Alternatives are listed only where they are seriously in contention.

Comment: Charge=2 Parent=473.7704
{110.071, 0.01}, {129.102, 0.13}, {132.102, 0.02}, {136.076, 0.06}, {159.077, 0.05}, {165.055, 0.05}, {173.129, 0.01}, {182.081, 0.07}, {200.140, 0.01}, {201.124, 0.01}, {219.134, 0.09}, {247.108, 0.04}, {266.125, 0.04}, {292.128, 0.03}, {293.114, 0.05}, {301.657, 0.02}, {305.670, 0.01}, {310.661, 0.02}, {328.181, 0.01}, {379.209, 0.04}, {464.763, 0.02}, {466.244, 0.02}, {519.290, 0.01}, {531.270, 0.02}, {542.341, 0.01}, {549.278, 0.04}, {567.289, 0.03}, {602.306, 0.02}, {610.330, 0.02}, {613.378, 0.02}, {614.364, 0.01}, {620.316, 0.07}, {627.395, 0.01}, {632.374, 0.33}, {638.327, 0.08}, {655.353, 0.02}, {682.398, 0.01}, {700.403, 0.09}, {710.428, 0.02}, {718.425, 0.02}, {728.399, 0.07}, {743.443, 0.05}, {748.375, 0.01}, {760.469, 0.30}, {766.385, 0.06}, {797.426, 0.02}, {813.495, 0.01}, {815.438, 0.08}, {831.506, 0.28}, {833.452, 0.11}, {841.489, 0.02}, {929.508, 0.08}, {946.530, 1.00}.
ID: DAKGRTVSL (almost certain)
PTMs: none | Error: +2.0 ppm | Protein: Probable glutathione peroxidase 8 (GPX8, Q8TED1) | Position in protein: 54-62 | Neutral mass: 945.526 Da | Order not fixed by the main ion series: G4-V7
Matched peaks:
132.102	y1
159.077	a2
201.124	y2-H2O
219.134	y2
464.763	precursor-H2O++
614.364	y6-H2O
632.374	y6
728.399	b7
743.443	y7-NH3
760.469	y7
797.426	b8-H2O
813.495	y8-H2O
815.438	b8
831.506	y8
946.530	precursor

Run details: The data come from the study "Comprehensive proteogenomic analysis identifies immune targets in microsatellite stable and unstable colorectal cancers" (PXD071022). Sample source (organism): Homo sapiens. Sample conditions: material: primary tumor tissue (colon); clinical group: colorectal adenocarcinoma; extract: HLA class I peptides (W6/32 immunoprecipitation). There was no protease digestion in this experiment. The experiment used Orbitrap Ascend as its mass spectrometer.